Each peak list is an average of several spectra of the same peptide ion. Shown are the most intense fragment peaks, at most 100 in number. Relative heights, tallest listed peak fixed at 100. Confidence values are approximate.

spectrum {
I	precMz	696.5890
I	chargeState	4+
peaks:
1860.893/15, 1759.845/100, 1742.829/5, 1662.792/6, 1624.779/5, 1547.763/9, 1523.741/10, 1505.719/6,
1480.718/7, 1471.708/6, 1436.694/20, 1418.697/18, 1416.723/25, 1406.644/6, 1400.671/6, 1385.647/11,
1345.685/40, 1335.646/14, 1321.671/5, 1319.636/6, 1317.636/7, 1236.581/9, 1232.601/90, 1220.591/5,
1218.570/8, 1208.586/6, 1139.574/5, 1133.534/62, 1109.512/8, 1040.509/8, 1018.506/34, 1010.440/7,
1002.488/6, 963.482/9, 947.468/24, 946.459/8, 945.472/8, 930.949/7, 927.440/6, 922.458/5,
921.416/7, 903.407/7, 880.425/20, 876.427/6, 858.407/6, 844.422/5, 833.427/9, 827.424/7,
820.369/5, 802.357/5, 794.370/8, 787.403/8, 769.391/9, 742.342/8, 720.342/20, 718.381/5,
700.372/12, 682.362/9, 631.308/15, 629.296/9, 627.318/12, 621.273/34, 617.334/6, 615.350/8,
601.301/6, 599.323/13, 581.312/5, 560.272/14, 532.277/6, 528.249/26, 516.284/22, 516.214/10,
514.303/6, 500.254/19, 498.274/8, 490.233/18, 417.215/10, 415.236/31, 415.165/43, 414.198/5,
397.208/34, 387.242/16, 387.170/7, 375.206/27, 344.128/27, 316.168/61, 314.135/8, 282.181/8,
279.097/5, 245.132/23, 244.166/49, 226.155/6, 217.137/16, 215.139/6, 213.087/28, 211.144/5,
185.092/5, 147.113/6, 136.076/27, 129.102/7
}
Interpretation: YPLADYALTPDM[+15.9949]AIVDANLVMDMPK (95%)
Mods: oxidation on M12; Calculated monoisotopic mass: 2782.3268 Da; Explained intensity: 41%; Source protein: Bifunctional aldehyde-alcohol dehydrogenase AdhE (adhE, P0A9Q7); Position in protein: 620-644; Order taken from the database: Y1-D5, Y6-A7, L8-D11
Fragment matches:
- y1-H2O, 129.102
- immonium Y, 136.076
- y1, 147.113
- y2-H2O, 226.155
- y2, 244.166
- PLA internal, 282.181
- TPD internal, 314.135
- DMP internal, 344.128
- y3, 375.206
- PLAD internal, 397.208
- DANL internal, 414.198
- y7++, 417.215
- y4, 490.233
- a5, 532.277
- b5, 560.272
- y5, 621.273
- PLADYA internal, 631.308
- y6, 720.342
- b7, 794.370
- y7, 833.427
- y8, 947.468
- y9, 1018.506
- y10, 1133.534
- b11, 1220.591
- y11, 1232.601
- y12, 1345.685
- y13, 1416.723

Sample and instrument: organism=Escherichia coli. Ion dissociation was performed by HCD.